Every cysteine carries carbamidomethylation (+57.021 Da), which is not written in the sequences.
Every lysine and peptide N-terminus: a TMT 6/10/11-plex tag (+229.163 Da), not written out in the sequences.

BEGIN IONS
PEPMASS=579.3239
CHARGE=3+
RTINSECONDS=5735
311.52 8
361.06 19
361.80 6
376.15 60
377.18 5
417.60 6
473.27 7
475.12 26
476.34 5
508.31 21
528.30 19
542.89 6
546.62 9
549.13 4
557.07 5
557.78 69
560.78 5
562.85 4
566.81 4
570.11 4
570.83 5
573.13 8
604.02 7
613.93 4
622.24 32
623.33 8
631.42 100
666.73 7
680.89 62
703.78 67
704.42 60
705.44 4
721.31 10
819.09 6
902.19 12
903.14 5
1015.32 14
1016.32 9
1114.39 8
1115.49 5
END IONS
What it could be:
1. VEEEGEIVM(+15.99)VK (confident)
Intensity explained: 75% | Residues whose order the peaks leave open: E2-E6
Peak annotations: 376.15 = y1, 475.12 = y2, 622.24 = y3, 311.52 = y3^2, 721.31 = y4, 361.06 = y4^2, 417.60 = y5^2, 704.42 = y10^2, 902.19 = b6, 1015.32 = b7, 508.31 = b7^2, 1114.39 = b8, 557.78 = b8^2, 631.42 = b9^2, 680.89 = b10^2, 473.27 = y6-H2O^2, 377.18 = y1 iso1, 623.33 = y3 iso1, 903.14 = b6 iso1, 1016.32 = b7 iso1, 1115.49 = b8 iso1

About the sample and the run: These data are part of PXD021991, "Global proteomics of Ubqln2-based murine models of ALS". The study covers Homo sapiens and Mus musculus. Sample conditions: material: hippocampus; tmt channels: Ubqln2 knockout and wild type littermates mixed; method: TMT10-plex SPS-MS3, Orbitrap Fusion; fraction: 8. Proteolytic enzyme: trypsin. Peptides were fragmented with CID. Expect fragment mass errors of up to 0.5 m/z.